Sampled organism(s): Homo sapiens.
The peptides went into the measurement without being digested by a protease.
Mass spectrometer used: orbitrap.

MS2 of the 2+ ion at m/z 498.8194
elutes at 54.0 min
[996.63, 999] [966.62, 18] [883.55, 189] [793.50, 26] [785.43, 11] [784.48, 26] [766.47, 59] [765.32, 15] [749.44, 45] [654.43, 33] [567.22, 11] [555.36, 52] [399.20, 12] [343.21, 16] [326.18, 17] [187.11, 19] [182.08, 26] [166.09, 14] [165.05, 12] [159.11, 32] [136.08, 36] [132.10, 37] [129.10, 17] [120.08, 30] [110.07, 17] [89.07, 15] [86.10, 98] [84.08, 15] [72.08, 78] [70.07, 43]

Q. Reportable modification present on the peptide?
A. None to report.

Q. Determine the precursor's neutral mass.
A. 995.624 Da = 2 × (m/z − 1.00728).

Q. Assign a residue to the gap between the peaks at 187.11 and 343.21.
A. Taking the difference yields 156.10, in agreement with arginine (R), residue mass 156.10.

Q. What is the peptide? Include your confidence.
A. SVRVPARVL
Probability correct: 99%
Next best: n/a

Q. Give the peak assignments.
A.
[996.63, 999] [parent] [966.62, 18] [?] [883.55, 189] [?] [793.50, 26] [y7-NH3] [785.43, 11] [?] [784.48, 26] [?] [766.47, 59] [b7] [765.32, 15] [?] [749.44, 45] [b7-NH3] [654.43, 33] [y6] [567.22, 11] [?] [555.36, 52] [y5] [399.20, 12] [?] [343.21, 16] [b3] [326.18, 17] [b3-NH3] [187.11, 19] [b2] [182.08, 26] [?] [166.09, 14] [?] [165.05, 12] [?] [159.11, 32] [a2] [136.08, 36] [?] [132.10, 37] [y1] [129.10, 17] [?] [120.08, 30] [?] [110.07, 17] [?] [89.07, 15] [?] [86.10, 98] [immonium L/I] [84.08, 15] [?] [72.08, 78] [immonium V] [70.07, 43] [immonium P]

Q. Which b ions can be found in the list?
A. b2, b3 and b7.

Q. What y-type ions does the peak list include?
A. y1, y5 and y6.

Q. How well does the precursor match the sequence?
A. The calculated value is m/z 498.8193, and the resulting error is +0.2 ppm.

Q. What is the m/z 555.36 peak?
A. m/z 555.36: y5, the last 5 residues (PARVL), charge 1+.